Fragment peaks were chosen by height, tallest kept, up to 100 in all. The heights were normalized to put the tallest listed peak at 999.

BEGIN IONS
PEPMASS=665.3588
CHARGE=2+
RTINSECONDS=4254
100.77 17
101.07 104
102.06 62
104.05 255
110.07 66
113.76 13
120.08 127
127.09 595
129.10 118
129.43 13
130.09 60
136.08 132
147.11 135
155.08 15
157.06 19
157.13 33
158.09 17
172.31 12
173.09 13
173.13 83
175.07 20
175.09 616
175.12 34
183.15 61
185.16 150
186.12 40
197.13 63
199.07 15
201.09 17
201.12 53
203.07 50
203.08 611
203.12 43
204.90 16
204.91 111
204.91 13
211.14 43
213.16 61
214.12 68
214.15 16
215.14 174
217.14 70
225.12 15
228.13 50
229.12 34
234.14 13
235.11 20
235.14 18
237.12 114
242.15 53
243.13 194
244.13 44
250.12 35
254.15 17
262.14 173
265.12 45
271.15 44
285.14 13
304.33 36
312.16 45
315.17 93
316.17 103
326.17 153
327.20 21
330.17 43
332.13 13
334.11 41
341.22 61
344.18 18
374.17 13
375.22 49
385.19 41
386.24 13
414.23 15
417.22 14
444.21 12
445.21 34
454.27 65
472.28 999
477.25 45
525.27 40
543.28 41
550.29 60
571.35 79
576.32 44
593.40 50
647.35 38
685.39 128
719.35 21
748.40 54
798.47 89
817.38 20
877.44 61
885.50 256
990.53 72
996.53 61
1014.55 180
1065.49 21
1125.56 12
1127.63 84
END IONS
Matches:
1. AMLESINVPLDK: 99%
Modifications: none | Chemical formula: C58H100N14O19S | Error: +1.5 ppm | Share of listed intensity explained: 65% | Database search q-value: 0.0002
Assignments: 102.06: Imm-E, 104.05: Imm-M, 129.10: y1-H2O+, 130.09: y1-NH3+, 147.11: y1+, 173.13: internal SI-CO, 175.09: a2+, 183.15: internal PL-CO, 186.12: internal NV-CO, 197.13: internal VP, 201.12: internal SI, 203.08: b2+, 211.14: internal PL, 214.12: internal NV, 215.14: internal LE-CO, 225.12: internal LE-H2O, 228.13: internal IN, 229.12: internal LD, 243.13: internal LE, 244.13: y2-H2O+, 262.14: y2+, 312.16: internal LES-H2O, 315.17: internal SIN, 316.17: b3+, 326.17: internal PLD, 327.20: internal INV, 330.17: internal LES, 374.17: internal MLE, 375.22: y3+, 414.23: internal SINV, 417.22: a4+, 444.21: internal ESIN, 445.21: b4+, 454.27: y4-H2O+, 472.28: y4+, 571.35: y5+, 685.39: y6+, 798.47: y7+, 885.50: y8+, 996.53: y9-H2O+, 1014.55: y9+, 1127.63: y10+

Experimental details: The proteins were cleaved with trypsin. Recorded on Q Exactive.